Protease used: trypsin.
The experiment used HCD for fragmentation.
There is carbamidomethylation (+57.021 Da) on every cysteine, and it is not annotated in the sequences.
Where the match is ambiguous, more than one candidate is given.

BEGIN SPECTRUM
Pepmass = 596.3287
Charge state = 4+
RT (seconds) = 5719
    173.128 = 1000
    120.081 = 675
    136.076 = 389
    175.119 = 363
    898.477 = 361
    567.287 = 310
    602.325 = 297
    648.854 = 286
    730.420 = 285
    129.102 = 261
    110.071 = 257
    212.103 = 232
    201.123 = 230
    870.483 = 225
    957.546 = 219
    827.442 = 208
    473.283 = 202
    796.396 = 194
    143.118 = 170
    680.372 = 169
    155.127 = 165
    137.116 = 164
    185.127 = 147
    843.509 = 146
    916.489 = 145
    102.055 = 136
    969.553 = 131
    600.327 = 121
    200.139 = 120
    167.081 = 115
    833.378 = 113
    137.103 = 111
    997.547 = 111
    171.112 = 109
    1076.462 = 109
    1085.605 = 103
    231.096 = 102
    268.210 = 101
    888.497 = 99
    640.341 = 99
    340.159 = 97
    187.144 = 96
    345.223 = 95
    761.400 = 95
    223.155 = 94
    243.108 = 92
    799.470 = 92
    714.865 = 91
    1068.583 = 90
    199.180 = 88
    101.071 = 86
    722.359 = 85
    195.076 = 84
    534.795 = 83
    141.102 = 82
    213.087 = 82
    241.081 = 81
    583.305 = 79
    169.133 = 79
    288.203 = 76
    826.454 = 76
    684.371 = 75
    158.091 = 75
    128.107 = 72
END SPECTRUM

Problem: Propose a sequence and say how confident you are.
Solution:
* EEGIRLFAVAPNQNLKEQGLR 99%

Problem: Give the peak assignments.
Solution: 175.119 (y1), 288.203 (y2), 345.223 (y3), 473.283 (y4), 602.325 (y5), 730.420 (y6), 843.509 (y7), 957.546 (y8), 1085.605 (y9), 600.327 (y10^2+), 648.854 (y11^2+), 684.371 (y12^2+), 916.489 (b8), 158.091 (y1-17), 241.081 (b2-18), 567.287 (b5-18), 680.372 (b6-18), 827.442 (b7-18), 898.477 (b8-18), 997.547 (b9-18), 1068.583 (b10-18), 534.795 (b10-18^2+), 640.341 (b12-18^2+), 761.400 (b14-18^2+), 102.055 (a1), 231.096 (a2), 888.497 (a8), 143.118 (internal GI-28), 171.112 (internal GI), 212.103 (internal PN), 243.108 (internal NQ), 340.159 (internal PNQ), 101.071 (immonium Q), 120.081 (immonium F)

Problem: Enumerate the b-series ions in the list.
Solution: b8.

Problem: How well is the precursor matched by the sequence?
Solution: Error +1.7 ppm vs. calculated m/z 596.3277.